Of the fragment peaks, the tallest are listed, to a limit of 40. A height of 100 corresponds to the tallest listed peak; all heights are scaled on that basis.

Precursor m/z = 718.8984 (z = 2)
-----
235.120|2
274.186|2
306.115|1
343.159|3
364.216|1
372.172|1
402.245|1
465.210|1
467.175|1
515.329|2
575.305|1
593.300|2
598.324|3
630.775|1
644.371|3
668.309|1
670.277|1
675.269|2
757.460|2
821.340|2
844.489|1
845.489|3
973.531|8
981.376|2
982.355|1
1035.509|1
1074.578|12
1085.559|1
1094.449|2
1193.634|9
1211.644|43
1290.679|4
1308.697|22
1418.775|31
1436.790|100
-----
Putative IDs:
1) KPHTESLELQVR	high, 99%
Chemical formula: C62H105N19O20; Calculated mass: 1435.7783 Da; Error: +2.7 ppm; Bonds covered: 10 of 11; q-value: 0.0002; Organism: Homo sapiens; Measured neutral mass: 1435.782 Da; Residues the ladder does not order: V11-R12
Fragment matches:
mz,ion
274.186,y2
402.245,y3
515.329,y4
644.371,y5
757.460,y6
844.489,y7
973.531,y8
1074.578,y9
1211.644,y10
1308.697,y11
593.300,b5
1193.634,y10-H2O
1290.679,y11-H2O
1436.790,precursor
235.120,internal PH
465.210,internal PHTE

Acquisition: Biological source: Homo sapiens. The enzyme used for digestion was trypsin. Data were collected on timsTOF Pro. Peaks come from MaxQuant's processed lists, in which most multiply charged fragments are given as 1+.